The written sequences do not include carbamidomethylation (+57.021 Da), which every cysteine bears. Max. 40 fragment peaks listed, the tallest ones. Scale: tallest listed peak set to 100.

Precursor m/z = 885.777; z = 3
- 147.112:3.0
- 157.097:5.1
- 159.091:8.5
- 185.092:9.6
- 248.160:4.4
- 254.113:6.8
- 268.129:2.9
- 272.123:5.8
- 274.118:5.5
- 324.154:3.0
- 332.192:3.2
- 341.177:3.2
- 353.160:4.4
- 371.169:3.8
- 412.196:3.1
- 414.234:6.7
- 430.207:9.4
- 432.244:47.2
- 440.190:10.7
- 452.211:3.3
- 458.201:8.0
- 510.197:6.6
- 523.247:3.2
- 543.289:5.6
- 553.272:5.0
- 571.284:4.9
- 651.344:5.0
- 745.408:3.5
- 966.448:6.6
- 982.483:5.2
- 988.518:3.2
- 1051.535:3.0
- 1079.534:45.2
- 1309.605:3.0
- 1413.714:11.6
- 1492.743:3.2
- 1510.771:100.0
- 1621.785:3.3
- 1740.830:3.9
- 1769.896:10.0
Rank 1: SPSWISASVTEPPEQAKDEAIPSTK 0.99
Bond coverage: 11 of 24
Protein's organism: Cricetulus griseus
Assignments: 147.112: y1 | 248.160: y2 | 432.244: y4 | 745.408: y7 | 988.518: y9 | 1413.714: y13 | 1510.771: y14 | 185.092: b2 | 272.123: b3 | 458.201: b4 | 571.284: b5 | 414.234: y4-H2O | 1492.743: y14-H2O | 1621.785: y15-H2O | 254.113: b3-H2O | 440.190: b4-H2O | 553.272: b5-H2O | 157.097: a2 | 430.207: a4 | 543.289: a5 | 274.118: internal SW | 324.154: internal EPP | 353.160: internal PSW-H2O | 371.169: internal PSW | 452.211: internal PPEQ | 523.247: internal PPEQA | 651.344: internal PPEQAK | 159.091: imm. W

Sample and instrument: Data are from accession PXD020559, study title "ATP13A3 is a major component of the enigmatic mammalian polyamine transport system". Material from Cricetulus griseus was analysed. The study asks why mutant Chinese hamster ovary cells (CHO-MG) take up less polyamine and resist the polyamine synthesis inhibitor MGBG. Label-free membrane proteomics compared four biological replicates each of wild-type CHO and CHO-MG cells, alongside genome sequencing and knockdown or complementation of ATP13A3. Recorded for this sample: strain: CHO cells; material: cells; extract: membrane fraction. Peptides were generated by digestion with trypsin. Tandem mass spectra were obtained on Q Exactive HF. Processing: isotope clusters collapsed and converted to charge 1; other peaks left as measured.